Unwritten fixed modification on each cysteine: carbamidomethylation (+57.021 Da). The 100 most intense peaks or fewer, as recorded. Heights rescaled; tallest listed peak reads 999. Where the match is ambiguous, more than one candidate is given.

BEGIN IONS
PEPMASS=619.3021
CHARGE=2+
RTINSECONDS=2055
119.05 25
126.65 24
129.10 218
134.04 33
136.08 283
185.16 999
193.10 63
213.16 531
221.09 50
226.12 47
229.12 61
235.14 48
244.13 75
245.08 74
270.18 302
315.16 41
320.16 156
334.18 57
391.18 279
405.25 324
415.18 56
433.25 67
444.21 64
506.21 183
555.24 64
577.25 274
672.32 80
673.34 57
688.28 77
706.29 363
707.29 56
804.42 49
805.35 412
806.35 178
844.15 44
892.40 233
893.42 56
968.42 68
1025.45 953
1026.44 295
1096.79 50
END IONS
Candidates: {"VLGYVEADKEN(+0.98)": "99%"}
PTMs: deamidation on N11
Theoretical neutral mass: 1236.5874 Da
Precursor error: +1.8 ppm
Backbone bonds with an ion: 8 of 10
Protein's organism: Homo sapiens
Stretches of unproven order: V1-L2, K9-E10
Annotation:
185.16,a2
1025.45,y9
213.16,b2
805.35,y7
706.29,y6
405.25,a4
270.18,b3
136.08,Y immonium
391.18,y3
577.25,y5
506.21,y4
806.35,y7 isotope
320.16,GYV internal
688.28,y6-H2O
244.13,DK internal
245.08,y2-H2O
968.42,y8
433.25,b4
444.21,EADK internal
193.10,GY-CO internal
229.12,VE internal
334.18,LGY internal
707.29,y6 isotope
415.18,VEAD internal
221.09,GY internal
134.04,y1

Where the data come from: The sample comes from Homo sapiens. These are HCD spectra.